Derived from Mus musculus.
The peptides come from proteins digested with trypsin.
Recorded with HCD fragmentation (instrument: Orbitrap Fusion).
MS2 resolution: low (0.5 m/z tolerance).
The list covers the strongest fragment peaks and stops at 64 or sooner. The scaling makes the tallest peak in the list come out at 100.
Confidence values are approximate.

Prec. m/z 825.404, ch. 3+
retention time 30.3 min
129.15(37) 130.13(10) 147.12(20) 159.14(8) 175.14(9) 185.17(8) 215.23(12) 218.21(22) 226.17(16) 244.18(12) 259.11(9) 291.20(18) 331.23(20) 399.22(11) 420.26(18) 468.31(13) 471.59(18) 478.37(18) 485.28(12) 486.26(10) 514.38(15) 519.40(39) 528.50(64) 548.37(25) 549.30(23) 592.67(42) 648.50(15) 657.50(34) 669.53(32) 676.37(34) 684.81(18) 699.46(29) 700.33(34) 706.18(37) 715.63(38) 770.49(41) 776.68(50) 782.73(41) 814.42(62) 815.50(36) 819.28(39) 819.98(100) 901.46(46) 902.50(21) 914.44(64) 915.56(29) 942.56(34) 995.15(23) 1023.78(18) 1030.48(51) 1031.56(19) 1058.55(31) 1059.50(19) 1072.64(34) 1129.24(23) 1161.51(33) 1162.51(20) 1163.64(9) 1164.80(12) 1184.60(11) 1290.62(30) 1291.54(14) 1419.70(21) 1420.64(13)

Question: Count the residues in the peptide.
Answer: A total of 21 residues.

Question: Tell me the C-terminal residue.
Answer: Lysine, K.

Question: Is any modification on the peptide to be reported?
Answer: No, there is none to report.

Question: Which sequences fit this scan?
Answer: ELRTAQDKIEEMEMTNSHLAK
Confidence: very strong, 99%

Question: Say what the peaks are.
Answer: 129.15 -> y1-H2O | 147.12 -> y1 | 215.23 -> a2 | 218.21 -> y2 | 331.23 -> y3 | 399.22 -> b3 | 468.31 -> y4 | 528.50 -> b9++ | 592.67 -> y15+++ or b10++ | 648.50 -> b11-H2O++ | 657.50 -> b11++ | 669.53 -> y6 | 699.46 -> b6 | 715.63 -> b18+++ | 770.49 -> y7 | 776.68 -> b20+++ or y20-H2O+++ | 782.73 -> y20+++ | 814.42 -> b7 | 815.50 -> b7 iso1 | 901.46 -> y8 | 902.50 -> y8 iso1 | 942.56 -> b8 | 995.15 -> b17-H2O++ | 1030.48 -> y9 | 1031.56 -> y9 iso1 | 1072.64 -> b18++ | 1129.24 -> b19++ | 1161.51 -> y10 | 1162.51 -> y10 iso1 | 1164.80 -> b20++ | 1184.60 -> b10 | 1290.62 -> y11 | 1291.54 -> y11 iso1 | 1419.70 -> y12 | 1420.64 -> y12 iso1